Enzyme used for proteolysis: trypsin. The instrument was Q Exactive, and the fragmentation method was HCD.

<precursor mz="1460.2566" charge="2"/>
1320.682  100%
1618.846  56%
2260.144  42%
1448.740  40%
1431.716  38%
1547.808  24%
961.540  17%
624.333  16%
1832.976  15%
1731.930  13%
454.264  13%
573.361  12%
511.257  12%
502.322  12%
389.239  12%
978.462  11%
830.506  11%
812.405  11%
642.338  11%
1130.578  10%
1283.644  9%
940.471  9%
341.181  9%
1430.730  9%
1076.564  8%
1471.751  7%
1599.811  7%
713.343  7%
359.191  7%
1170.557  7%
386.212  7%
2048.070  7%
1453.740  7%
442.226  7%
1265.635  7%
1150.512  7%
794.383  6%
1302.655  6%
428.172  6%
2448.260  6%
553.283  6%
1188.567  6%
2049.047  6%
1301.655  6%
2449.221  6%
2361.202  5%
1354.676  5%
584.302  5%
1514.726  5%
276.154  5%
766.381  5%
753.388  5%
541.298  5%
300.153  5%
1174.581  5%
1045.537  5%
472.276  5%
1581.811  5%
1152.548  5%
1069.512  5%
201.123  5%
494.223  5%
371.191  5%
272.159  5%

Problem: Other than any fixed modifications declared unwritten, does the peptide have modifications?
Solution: No modification to report.

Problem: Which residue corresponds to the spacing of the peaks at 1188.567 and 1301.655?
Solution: Difference 113.088, in line with leucine or isoleucine (L/I) (residue mass 113.084).

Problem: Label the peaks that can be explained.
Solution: y12 1320.682; y15 1618.846; y21 2260.144; y13 1448.740; y13-NH3 1431.716; y14 1547.808; y9 961.540; y17 1832.976; y16 1731.930; b5-H2O 454.264; y5 573.361; y4 502.322; y3 389.239; b7-H2O 642.338; y21++ 1130.578; b13-H2O 1283.644; b4-H2O 341.181; y13-H2O 1430.730; y10 1076.564; b15 1471.751; b16 1599.811; b4 359.191; b12-H2O 1170.557; y19 2048.070; b15-H2O 1453.740; b13 13C 1302.655; b12 1188.567; b13 1301.655; y22 2361.202; b14-H2O 1354.676; y2 276.154; b6-H2O 541.298; b5 472.276; b16-H2O 1581.811; b11-H2O 1069.512; b2 201.123; b3 272.159

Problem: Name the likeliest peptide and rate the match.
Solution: SLASLSTPDSQTIAVQPFDMGSLALIEK
Confidence in the match: 0.99

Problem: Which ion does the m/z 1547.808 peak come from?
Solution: The annotation at m/z 1547.808 is y14, which stands for the last 14 residues (VQPFDMGSLALIEK), charge 1+.

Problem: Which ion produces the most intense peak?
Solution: m/z 1320.682 is assigned as y12, that is, the last 12 residues (PFDMGSLALIEK), charge 1+.